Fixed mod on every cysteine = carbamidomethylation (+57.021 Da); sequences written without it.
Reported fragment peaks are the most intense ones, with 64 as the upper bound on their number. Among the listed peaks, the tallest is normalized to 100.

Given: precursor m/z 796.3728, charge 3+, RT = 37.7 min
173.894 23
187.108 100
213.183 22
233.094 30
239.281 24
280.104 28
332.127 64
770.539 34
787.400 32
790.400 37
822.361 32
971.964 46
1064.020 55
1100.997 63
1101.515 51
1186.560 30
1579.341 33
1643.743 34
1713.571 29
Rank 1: MEAIIWDEGMGDKFHTEPIPA
ID confidence: 90%
Mods: none; Formula: C107H159N25O33S2; Theoretical neutral mass: 2386.0974 Da; Precursor mass error: -0.3 ppm; Bonds covered: 5 of 20; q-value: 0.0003; Protein: Elongation factor G (fusA2, A0A0D8FXL9); Protein's organism: Ferrimicrobium acidiphilum; Peptide ends: one end was not made by the enzyme; Order not fixed by the main ion series: M1-E2, I5-W6, D7-I19, P20-A21
Fragment assignments:
173.894 23 none
187.108 100 y2
213.183 22 none
233.094 30 a2
239.281 24 none
280.104 28 none
332.127 64 b3
770.539 34 none
787.400 32 none
790.400 37 none
822.361 32 y15²⁺
971.964 46 y17²⁺
1064.020 55 y19²⁺
1100.997 63 b19²⁺
1101.515 51 none
1186.560 30 none
1579.341 33 none
1643.743 34 y15
1713.571 29 none

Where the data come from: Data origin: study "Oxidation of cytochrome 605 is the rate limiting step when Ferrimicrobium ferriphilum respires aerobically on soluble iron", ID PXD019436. Sample organism: Ferrimicrobium acidiphilum DSM 19497. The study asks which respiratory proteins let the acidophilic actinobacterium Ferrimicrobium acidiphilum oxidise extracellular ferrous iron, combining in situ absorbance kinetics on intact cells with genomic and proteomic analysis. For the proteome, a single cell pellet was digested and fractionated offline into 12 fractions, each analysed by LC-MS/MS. Conditions of this sample: strain: DSM 19497; material: cells. Protease: trypsin. How were the spectra acquired? On Orbitrap Fusion, using HCD.